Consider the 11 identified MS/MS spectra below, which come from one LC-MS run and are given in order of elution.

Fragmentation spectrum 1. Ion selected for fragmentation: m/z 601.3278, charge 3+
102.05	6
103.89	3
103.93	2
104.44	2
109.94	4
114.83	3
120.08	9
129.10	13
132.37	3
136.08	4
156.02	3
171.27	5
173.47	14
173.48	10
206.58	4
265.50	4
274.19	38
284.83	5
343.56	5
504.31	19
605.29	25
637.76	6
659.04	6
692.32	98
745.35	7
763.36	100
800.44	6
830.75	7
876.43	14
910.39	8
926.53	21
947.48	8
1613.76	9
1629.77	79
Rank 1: EKNKILEALASSEDVR
Probability correct: 0.90
Not ruled out: n/a
Modifications: none
Bond coverage: 6 of 15
Precursor neutral mass: 1800.962 Da
Ion assignments:
102.05,a1
274.19,y2
605.29,y5
692.32,y6
745.35,y7-H2O
763.36,y7
876.43,y8
926.53,b8
947.48,y9

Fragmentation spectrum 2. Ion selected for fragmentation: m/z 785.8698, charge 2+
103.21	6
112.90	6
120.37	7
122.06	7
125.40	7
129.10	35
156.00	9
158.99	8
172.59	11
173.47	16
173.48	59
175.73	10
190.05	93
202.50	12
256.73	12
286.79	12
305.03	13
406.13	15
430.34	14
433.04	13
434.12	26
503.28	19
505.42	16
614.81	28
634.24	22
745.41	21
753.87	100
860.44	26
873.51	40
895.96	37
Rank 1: (ac)-M(ox)EDYTKIEKIGEG
Probability correct: 0.90
Not ruled out: n/a
Modifications: acetylation on the N-terminus and oxidation on M1
Bond coverage: 5 of 12
Precursor neutral mass: 1569.725 Da
Ion assignments:
190.05,b1
406.13,a3
434.12,b3
503.28,y5
634.24,b5-CH4SO
745.41,y7
753.87,parent-CH4SO(2+)
873.51,y8

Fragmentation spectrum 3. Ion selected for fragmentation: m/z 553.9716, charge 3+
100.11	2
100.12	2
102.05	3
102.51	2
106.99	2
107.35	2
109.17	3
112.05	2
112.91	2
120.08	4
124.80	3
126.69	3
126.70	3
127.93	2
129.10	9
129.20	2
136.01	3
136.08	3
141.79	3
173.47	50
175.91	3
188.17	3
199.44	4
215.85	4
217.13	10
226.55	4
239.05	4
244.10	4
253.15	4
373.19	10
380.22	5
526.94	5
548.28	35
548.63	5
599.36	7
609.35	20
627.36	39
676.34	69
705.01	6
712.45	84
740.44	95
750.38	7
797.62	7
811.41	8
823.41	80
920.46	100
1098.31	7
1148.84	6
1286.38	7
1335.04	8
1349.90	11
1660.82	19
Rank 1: GVVRGASIPFQFRPE
Probability correct: 0.90
Not ruled out: n/a
Modifications: none
Bond coverage: 5 of 14
Precursor neutral mass: 1658.893 Da
Ion assignments:
102.05,imm E
120.08,imm F
129.10,a2
373.19,int. PFQ
548.28,y4
599.36,a7
609.35,b7-H2O
627.36,b7
676.34,y5
712.45,a8
740.44,b8
823.41,y6
920.46,y7

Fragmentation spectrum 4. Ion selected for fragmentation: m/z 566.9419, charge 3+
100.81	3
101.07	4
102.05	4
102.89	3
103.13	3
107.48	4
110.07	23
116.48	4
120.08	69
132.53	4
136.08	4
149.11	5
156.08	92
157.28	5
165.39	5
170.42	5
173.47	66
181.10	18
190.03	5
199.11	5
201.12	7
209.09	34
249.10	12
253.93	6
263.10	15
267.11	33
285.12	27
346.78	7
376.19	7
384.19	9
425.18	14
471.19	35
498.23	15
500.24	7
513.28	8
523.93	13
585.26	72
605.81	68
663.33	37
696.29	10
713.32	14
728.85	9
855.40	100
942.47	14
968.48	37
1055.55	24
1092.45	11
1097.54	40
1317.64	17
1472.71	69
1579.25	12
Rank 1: EPFDIRDLQSNVEH
Probability correct: 0.99
Not ruled out: n/a
Modifications: none
Bond coverage: 11 of 13
Precursor neutral mass: 1697.804 Da
Ion assignments:
101.07,imm Q
102.05,a1
110.07,imm H
120.08,imm F
156.08,y1
199.11,a2
209.09,b2-H2O
263.10,int. FD
267.11,y2-H2O
285.12,y2
376.19,int. FDI
384.19,y3
471.19,b4-H2O
498.23,y4
513.28,int. RDLQ
523.93,y13(3+)
585.26,y5
605.81,y10(2+)
663.33,y11(2+)
696.29,y6-NH3
713.32,y6
855.40,b7-H2O
968.48,b8-H2O
1097.54,y9
1472.71,y12

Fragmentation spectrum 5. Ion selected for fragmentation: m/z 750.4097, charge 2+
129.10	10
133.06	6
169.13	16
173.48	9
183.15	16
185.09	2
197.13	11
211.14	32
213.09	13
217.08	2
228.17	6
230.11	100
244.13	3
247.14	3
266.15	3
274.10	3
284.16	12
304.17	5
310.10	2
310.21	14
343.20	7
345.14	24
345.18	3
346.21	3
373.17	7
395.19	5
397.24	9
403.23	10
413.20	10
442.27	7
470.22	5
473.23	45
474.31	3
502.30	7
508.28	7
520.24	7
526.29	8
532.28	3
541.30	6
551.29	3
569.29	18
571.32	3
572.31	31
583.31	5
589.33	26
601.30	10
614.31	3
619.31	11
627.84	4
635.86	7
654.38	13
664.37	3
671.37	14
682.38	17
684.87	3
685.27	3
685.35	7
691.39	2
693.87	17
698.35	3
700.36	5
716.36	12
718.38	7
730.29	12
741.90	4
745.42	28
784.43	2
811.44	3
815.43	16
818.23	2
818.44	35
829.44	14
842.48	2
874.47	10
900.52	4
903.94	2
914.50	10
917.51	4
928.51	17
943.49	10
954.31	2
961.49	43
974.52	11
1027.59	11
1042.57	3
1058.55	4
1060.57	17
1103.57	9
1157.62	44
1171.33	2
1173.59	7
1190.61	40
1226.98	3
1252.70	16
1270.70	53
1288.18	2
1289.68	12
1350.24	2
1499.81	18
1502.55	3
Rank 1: LPVSEGVFVVKDPN
Probability correct: 0.99
Not ruled out: n/a
Modifications: none
Bond coverage: 13 of 13
Precursor neutral mass: 1498.805 Da
Ion assignments:
133.06,y1
169.13,int. PV-CO
183.15,a2
197.13,int. PV
211.14,b2
213.09,y2-NH3
217.08,int. SE
228.17,int. VK
230.11,y2
244.13,int. KD
247.14,int. VF
266.15,int. PVS-H2O
274.10,int. SEG
284.16,int. PVS
304.17,int. GVF
310.21,b3
343.20,int. VKD
345.14,y3
346.21,int. VFV
373.17,int. VSEG
397.24,b4
403.23,int. GVFV
413.20,int. PVSE
442.27,int. VVKD
470.22,int. PVSEG
473.23,y4
474.31,int. FVVK
508.28,b5-H2O
526.29,b5
569.29,int. PVSEGV
572.31,y5
583.31,b6
635.86,b12(2+)
654.38,a7
664.37,b7-H2O
671.37,y6
682.38,b7
685.35,y13-NH3(2+)
693.87,y13(2+)
741.90,parent-NH3(2+)
811.44,b8-H2O
818.44,y7
829.44,b8
900.52,a9
917.51,y8
928.51,b9
974.52,y9
1027.59,b10
1103.57,y10
1173.59,y11-NH3
1190.61,y11
1252.70,b12-H2O
1270.70,b12
1289.68,y12
1499.81,parent

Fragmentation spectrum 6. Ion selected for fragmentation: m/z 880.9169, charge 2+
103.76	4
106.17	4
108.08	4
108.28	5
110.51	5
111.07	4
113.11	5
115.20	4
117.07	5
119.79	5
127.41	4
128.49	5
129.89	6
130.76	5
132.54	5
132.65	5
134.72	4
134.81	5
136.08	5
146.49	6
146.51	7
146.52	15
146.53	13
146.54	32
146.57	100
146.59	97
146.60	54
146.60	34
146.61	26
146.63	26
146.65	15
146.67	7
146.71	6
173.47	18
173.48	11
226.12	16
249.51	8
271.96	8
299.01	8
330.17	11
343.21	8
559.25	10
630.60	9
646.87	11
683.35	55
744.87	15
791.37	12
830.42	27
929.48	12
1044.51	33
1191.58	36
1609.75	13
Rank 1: GSEPQAFDVFPENPRA
Probability correct: 0.90
Not ruled out: n/a
Modifications: none
Bond coverage: 6 of 15
Precursor neutral mass: 1759.819 Da
Ion assignments:
343.21,y3
559.25,int. PQAFD
683.35,y6
830.42,y7
929.48,y8
1044.51,y9
1191.58,y10

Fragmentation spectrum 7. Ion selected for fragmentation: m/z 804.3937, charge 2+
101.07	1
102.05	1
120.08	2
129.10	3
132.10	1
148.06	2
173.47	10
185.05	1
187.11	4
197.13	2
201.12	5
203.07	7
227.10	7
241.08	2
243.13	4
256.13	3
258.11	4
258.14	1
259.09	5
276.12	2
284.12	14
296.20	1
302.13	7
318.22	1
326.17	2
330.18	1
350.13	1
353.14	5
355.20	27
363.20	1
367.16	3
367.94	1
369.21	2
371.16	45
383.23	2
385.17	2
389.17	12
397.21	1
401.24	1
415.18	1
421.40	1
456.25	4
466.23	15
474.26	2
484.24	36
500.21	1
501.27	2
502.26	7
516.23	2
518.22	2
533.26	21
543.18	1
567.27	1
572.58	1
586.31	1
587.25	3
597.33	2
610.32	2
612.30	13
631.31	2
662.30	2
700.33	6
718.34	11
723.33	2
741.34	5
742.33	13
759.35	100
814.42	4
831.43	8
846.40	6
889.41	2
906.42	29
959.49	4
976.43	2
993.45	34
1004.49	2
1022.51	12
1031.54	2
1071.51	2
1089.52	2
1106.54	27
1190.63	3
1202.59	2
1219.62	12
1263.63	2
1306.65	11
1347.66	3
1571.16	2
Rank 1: DSVSIISFPEKEQE
Probability correct: 0.99
Not ruled out: n/a
Modifications: none
Bond coverage: 11 of 13
Precursor neutral mass: 1606.773 Da
Ion assignments:
101.07,imm Q
102.05,imm E
120.08,imm F
148.06,y1
185.05,b2-H2O
187.11,int. SV
201.12,int. SI
203.07,b2
227.10,int. PE
258.11,y2-H2O
258.14,int. EK
259.09,y2-NH3
276.12,y2
284.12,b3-H2O
302.13,b3
355.20,int. PEK
371.16,b4-H2O
389.17,b4
401.24,int. SIIS
484.24,b5-H2O
516.23,y4-NH3
533.26,y4
610.32,y10(2+)
612.30,int. PEKEQ
662.30,y5
741.34,y6-H2O
742.33,y6-NH3
759.35,y6
831.43,b8-H2O
906.42,y7
976.43,y8-NH3
993.45,y8
1106.54,y9
1202.59,y10-NH3
1219.62,y10
1306.65,y11

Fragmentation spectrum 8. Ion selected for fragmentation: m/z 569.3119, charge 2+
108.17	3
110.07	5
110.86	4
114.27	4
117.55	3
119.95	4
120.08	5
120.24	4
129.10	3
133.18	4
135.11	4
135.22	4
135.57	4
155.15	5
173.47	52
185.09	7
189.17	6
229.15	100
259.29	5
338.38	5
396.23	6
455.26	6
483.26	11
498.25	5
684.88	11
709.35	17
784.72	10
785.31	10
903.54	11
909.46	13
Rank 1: SPGGLAPEISPL
Probability correct: 0.90
Not ruled out: n/a
Modifications: none
Bond coverage: 4 of 11
Precursor neutral mass: 1136.609 Da
Ion assignments:
185.09,b2
229.15,y2
396.23,int. PGGLA
455.26,a6
483.26,b6
709.35,b8
909.46,b10

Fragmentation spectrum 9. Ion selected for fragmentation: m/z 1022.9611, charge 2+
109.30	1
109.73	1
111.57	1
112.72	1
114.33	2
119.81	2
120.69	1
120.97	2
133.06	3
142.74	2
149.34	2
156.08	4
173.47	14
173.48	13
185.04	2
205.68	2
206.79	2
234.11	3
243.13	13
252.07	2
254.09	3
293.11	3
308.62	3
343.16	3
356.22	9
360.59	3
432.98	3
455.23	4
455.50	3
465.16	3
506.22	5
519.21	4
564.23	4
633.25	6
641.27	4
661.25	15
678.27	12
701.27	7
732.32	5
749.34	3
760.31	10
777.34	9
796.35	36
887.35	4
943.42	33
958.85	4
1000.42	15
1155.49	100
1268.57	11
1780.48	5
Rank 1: VGDYENVIPDFPEDEGIH
Probability correct: 0.90
Not ruled out: n/a
Modifications: none
Bond coverage: 8 of 17
Precursor neutral mass: 2043.908 Da
Ion assignments:
156.08,y1
293.11,int. YE
343.16,int. ENV
455.23,y4
465.16,int. GDYE
506.22,int. YENV
564.23,b5
641.27,int. PEDEGI
661.25,b6-NH3
678.27,b6
701.27,int. PDFPED
760.31,b7-NH3
777.34,b7
796.35,y7
943.42,y8
1155.49,y10
1268.57,y11

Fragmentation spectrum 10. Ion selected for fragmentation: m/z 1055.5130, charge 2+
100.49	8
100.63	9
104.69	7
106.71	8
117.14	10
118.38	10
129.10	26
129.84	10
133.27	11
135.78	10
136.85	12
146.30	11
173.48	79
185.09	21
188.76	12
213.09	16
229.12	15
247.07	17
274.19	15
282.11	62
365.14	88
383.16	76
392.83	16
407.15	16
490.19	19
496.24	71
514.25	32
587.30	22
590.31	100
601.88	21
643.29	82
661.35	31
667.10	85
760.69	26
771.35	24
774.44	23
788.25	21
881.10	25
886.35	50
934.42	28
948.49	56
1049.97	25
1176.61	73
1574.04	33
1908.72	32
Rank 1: DPSTLEQYDLSSLAKSEGGL
Probability correct: 0.90
Not ruled out: n/a
Modifications: none
Bond coverage: 9 of 19
Precursor neutral mass: 2109.011 Da
Ion assignments:
185.09,a2
213.09,b2
229.12,int. DL
282.11,b3-H2O
383.16,b4-H2O
407.15,int. QYD
496.24,b5-H2O
514.25,b5
590.31,y6
643.29,b6
661.35,y7
771.35,b7
774.44,y8
934.42,b8
948.49,y10
1176.61,y12

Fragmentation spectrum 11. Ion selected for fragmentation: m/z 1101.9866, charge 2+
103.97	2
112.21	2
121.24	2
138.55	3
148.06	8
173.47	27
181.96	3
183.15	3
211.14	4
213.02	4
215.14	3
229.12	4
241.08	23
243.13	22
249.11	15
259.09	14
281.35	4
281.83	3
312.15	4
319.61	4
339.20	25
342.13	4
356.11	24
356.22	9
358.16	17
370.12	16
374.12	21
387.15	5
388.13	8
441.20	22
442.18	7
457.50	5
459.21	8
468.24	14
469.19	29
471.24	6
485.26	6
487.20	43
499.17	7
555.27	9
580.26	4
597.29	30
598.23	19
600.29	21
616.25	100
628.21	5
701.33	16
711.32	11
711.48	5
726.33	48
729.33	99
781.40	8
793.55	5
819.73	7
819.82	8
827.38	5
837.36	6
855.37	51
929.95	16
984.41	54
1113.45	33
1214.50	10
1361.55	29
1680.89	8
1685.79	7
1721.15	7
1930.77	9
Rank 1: EEDIEIIPIQEEEEEETE
Probability correct: 0.90
Not ruled out: n/a
Modifications: none
Bond coverage: 8 of 17
Precursor neutral mass: 2201.959 Da
Ion assignments:
148.06,y1
183.15,int. IP-CO
211.14,int. IP
215.14,int. IE-CO
229.12,int. DI
241.08,b2-H2O
243.13,int. IE
249.11,y2
259.09,b2
339.20,int. PIQ
356.11,b3-H2O
356.22,int. IEI
358.16,int. EDI
370.12,int. EEE-H2O
374.12,b3
387.15,int. QEE
388.13,int. EEE
459.21,a4
468.24,int. PIQE
469.19,b4-H2O
471.24,int. DIEI
487.20,b4
597.29,int. PIQEE
598.23,b5-H2O
616.25,b5
701.33,a6
711.32,b6-H2O
726.33,int. PIQEEE
729.33,b6
1361.55,y11

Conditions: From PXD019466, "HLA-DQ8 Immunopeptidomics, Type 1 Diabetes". Biological source: Homo sapiens. Cells lysed, HLA-DQ purified with anti-DQ antibody (SPV-L3), peptides eluted with acetic acid, RP-HPLC fractionated, concatenated fractions analysed by nanoLC on Orbitrap Fusion, data-dependent acquisition. Sample conditions: material: B lymphoblastoid cells (EBV-transformed), HLA-DQ8 immunopurified peptides; extract: anti-HLA-DQ immunoaffinity, acid elution. The workflow contained no protease digestion step. The spectra were recorded on Orbitrap Fusion.